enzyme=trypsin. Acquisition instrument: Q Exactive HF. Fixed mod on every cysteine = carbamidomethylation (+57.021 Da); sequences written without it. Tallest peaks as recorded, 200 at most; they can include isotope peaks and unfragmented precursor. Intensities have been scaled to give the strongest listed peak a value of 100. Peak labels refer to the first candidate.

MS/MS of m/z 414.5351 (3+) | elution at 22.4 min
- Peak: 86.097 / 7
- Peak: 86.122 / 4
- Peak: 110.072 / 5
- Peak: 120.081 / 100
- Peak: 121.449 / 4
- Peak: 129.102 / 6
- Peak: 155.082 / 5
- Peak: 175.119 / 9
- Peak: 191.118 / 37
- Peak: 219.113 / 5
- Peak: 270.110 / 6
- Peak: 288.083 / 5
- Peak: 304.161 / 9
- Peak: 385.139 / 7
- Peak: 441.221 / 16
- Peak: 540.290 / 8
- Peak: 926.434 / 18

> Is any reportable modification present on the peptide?
The answer is no.

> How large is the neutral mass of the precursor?
It comes to 1240.583 Da, via (m/z − 1.00728) × 3.

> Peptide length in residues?
It contains 11 residues.

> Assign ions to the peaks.
Imm-H at 110.072, Imm-F at 120.081, int(PG) at 155.082, y1 at 175.119, a2 at 191.118, b2 at 219.113, int(PGD) at 270.110, int(GDD) at 288.083, y2 at 304.161, y3 at 441.221, y4 at 540.290, y8 at 926.434

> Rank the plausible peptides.
FAPGDDVVHER - almost certain